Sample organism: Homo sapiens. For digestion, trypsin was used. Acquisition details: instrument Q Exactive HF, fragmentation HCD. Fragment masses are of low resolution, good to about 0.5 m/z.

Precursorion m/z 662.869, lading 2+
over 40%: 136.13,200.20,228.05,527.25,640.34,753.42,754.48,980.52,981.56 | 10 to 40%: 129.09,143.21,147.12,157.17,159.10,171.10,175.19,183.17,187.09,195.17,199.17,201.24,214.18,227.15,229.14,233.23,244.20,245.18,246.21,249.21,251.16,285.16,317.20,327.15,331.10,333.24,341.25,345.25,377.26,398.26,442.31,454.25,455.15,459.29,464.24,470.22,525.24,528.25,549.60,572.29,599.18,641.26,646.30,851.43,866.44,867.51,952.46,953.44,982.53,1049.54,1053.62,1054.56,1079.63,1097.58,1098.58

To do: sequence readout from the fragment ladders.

The precursor sits at m/z 662.869 with charge 2+, so the neutral mass is 1323.723 Da.

Take water plus a proton (19.018) as the start and read the y series from the C-terminus:
y(n) 333.24: +314.22 = maybe K/Q + W; order not shown
y(n) 470.22: +136.98 = H
y(n) 527.25: +57.03 = G
y(n) 640.34: +113.09 = L/I
y(n) 753.42: +113.08 = L/I
y(n) 866.44: +113.02 = L/I
y(n) 980.52: +114.08 = N
y(n) 1079.63: +99.11 = V
What is left from the last y ion to MH+: 245.10 = maybe M + N; order not shown

b ions: N-terminus first, starting mass one proton (1.007):
b(n) 246.21: +245.20 = maybe M + N; order not shown
b(n) 345.25: +99.04 = V
b(n) 459.29: +114.04 = N
b(n) 572.29: +113.00 = L/I
b(n) 1049.54: +477.25 = an open gap
Interval from the last b ion to the full peptide (MH+ less H2O): 257.18 = maybe A + W, or C(+57.02) + P, or E + K/Q, or R + T; order not shown

Given the precursor mass, the b ion at 1049.54 and the y ion at 333.24 break bonds that are 57.04 apart: G

Combined: [gap 245.20]VNLLLGHG[gap 257.18]. These steps give only the mass of each gap. I and L are not distinguished.

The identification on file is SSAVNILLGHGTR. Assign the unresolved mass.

245.20 Da is SSA, whose residues add up to 245.101.
257.18 Da is TR, whose residues add up to 257.149.
Total: 1323.726 Da calculated, 1323.723 Da from the precursor.

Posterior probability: 99%
Matched peaks: [(333.24, "y3"), (470.22, "y4"), (527.25, "y5"), (640.34, "y6"), (753.42, "y7"), (377.26, "y7 2+"), (866.44, "y8"), (980.52, "y9"), (1079.63, "y10"), (246.21, "b3"), (345.25, "b4"), (459.29, "b5"), (572.29, "b6"), (1049.54, "b11"), (228.05, "b3-H2O"), (327.15, "b4-H2O"), (147.12, "a2"), (317.20, "a4"), (157.17, "y1-H2O or b2-H2O"), (175.19, "y1 or b2"), (528.25, "y5 13C"), (641.26, "y6 13C"), (754.48, "y7 13C"), (867.51, "y8 13C"), (981.56, "y9 13C")]